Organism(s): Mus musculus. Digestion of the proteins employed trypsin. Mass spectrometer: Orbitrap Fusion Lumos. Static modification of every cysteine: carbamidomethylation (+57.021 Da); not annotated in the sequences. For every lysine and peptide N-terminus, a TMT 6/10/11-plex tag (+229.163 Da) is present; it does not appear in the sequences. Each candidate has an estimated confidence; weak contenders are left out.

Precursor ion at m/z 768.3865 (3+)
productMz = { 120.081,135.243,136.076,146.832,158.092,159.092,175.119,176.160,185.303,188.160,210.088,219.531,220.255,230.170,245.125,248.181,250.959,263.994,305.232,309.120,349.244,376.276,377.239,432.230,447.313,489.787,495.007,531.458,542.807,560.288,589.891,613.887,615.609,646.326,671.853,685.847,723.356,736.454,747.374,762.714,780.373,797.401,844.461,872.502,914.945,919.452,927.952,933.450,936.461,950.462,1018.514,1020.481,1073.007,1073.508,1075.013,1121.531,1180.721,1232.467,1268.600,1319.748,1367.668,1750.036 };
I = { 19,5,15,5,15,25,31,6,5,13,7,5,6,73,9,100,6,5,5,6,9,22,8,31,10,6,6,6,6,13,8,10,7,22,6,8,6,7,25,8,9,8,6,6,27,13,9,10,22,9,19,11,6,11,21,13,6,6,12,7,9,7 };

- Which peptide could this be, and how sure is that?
  SDQYGRVFTSWTGGGAAASR - secure

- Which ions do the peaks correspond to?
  {"120.081": "Imm-F", "136.076": "Imm-Y", "158.092": "y1-NH3", "159.092": "Imm-W", "175.119": "y1", "230.170": "intact tag", "245.125": "y2-NH3", "432.230": "b2", "560.288": "b3", "646.326": "y8", "685.847": "b10++", "723.356": "b4", "747.374": "y9", "762.714": "p-NH3+++", "780.373": "b5", "914.945": "b15++", "919.452": "b6-NH3", "927.952": "y18-NH3++", "933.450": "y10", "950.462": "b16++", "1018.514": "b7-NH3", "1020.481": "y11", "1121.531": "y12", "1268.600": "y13", "1367.668": "y14"}

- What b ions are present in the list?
  b2, b3, b4, b5, b10, b15 and b16.

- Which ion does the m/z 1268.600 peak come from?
  It is y13 at m/z 1268.600: the last 13 residues (FTSWTGGGAAASR), charge 1+.

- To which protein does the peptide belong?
  Protease 1 (P15636, Achromobacter lyticus), residues 429 to 448.